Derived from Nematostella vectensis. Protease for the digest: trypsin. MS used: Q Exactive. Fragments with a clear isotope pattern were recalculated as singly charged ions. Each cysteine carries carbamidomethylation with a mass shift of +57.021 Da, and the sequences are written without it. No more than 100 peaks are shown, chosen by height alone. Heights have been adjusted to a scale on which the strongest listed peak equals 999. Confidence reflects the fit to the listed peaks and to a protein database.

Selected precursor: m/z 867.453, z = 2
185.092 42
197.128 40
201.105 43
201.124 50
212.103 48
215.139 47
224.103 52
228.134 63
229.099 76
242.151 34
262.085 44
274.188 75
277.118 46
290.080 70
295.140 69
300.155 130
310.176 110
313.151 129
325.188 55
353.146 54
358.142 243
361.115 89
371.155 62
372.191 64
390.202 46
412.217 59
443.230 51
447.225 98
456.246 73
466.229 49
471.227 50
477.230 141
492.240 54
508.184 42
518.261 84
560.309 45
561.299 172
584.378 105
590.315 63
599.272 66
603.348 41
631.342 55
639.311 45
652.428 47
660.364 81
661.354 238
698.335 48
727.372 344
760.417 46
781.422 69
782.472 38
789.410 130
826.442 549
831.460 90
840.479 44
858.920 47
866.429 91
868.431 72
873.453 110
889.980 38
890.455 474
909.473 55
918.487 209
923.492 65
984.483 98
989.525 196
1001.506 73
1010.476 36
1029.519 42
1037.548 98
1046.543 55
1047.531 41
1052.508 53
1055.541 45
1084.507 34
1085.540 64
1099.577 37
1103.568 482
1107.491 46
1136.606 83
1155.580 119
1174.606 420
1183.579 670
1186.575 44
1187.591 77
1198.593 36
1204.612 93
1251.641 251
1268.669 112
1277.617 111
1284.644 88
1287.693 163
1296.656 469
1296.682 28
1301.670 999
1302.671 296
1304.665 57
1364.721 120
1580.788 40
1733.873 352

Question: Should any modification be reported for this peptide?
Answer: No, there is none to report.

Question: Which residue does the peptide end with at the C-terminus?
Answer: That is lysine (K).

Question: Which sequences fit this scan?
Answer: GIEFLAGQSAVALDNTK, probability 99%

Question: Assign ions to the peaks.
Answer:
y11: 1103.568
y12: 1174.606
y6: 661.354
y9: 918.487
y13: 1287.693
y4: 477.230
b3: 300.155
b4: 447.225
y8: 831.460
internal IEF-H2O: 372.191
y5: 590.315
b6: 631.342
y10: 1046.543
internal IEF: 390.202
y7: 760.417
b5: 560.309
b11-H2O: 1055.541
y10-NH3: 1029.519
a6: 603.348
internal LAG: 242.151

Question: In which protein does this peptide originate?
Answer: Rieske domain-containing protein (NEMVEDRAFT_v1g86396, A7RMA2), residues 196 to 212.

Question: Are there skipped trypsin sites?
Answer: Zero missed sites.

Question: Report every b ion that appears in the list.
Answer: b3, b4, b5 and b6.

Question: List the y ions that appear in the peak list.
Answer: y4, y5, y6, y7, y8, y9, y10, y11, y12 and y13.